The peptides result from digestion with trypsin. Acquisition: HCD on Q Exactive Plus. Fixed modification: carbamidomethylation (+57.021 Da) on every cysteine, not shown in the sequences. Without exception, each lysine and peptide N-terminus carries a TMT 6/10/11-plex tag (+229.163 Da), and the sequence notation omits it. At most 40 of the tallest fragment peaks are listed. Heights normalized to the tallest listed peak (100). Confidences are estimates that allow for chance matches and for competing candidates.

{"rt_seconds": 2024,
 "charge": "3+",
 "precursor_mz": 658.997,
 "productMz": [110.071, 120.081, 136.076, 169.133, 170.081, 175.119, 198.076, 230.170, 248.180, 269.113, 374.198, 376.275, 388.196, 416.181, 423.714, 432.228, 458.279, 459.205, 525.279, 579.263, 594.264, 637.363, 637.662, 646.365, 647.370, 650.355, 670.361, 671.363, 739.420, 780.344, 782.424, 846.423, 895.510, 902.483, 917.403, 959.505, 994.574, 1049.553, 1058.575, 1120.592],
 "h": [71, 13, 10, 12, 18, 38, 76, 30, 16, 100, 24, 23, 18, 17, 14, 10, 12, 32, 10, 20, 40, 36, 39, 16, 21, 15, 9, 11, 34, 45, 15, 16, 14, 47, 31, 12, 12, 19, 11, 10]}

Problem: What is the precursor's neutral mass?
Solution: Take the m/z, subtract 1.00728, multiply what remains by 3, and you get 1973.969 Da.

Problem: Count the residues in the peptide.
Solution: Length: 15 residues.

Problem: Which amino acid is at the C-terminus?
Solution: Arginine (R)

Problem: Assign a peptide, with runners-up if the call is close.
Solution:
- SDM[Oxidation]PVALVHWGTTCR - 99%

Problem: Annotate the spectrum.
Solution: y1 (175.119), y5 (594.264), y6 (780.344), y7 (917.403), y7(2+) (459.205), b2 (432.228), b3 (579.263), b6 (846.423), b7 (959.505), b8 (1058.575), b6-CH4SO (782.424), b7-CH4SO (895.510), b8-CH4SO (994.574), p-CH4SO(3+) (637.662), Imm-H (110.071), tag ion (230.170)

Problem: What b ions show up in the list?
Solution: b2, b3, b6, b7 and b8.

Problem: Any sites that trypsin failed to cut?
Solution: No.

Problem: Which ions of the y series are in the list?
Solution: y1, y5, y6 and y7.

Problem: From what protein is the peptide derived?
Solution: uroporphyrinogen-III C-methyltransferase (cobA, A0ABX6NLR4), residues 189 to 203.